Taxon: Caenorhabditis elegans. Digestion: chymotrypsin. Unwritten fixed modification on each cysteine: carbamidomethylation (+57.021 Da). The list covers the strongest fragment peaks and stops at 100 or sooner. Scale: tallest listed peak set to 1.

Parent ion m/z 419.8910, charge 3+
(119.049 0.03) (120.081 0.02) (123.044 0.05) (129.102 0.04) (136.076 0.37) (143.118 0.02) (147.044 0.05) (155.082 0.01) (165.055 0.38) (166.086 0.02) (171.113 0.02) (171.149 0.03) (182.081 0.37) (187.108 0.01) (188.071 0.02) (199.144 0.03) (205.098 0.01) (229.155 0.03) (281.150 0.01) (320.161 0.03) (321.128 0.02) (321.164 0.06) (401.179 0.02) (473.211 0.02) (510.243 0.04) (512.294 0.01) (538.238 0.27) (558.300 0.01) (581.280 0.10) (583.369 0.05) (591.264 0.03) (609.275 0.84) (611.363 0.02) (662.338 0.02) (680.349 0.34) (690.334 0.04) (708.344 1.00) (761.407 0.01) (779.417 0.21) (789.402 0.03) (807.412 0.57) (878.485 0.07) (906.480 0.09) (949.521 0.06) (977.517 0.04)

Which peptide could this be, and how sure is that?
ERDHAVVVAVY
Chance of being right: 99%

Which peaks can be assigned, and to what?
136.076 imm. Y, 143.118 internal AV-CO, 171.113 internal AV, 171.149 internal VV-CO, 182.081 y1, 199.144 internal VV, 281.150 y2, 401.179 b3, 510.243 a4, 538.238 b4, 581.280 a5, 591.264 b5-H2O, 609.275 b5, 680.349 a6, 690.334 b6-H2O, 708.344 b6, 779.417 a7, 789.402 b7-H2O, 807.412 b7, 878.485 a8, 906.480 b8, 949.521 a9, 977.517 b9

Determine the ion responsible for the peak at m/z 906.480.
You are looking at b8 at m/z 906.480, which corresponds to the first 8 residues (ERDHAVVV), charge 1+.

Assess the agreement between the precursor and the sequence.
Computed m/z 419.8911, giving -0.1 ppm error.

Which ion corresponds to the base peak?
The m/z 708.344 peak is b6, meaning the first 6 residues (ERDHAV), charge 1+.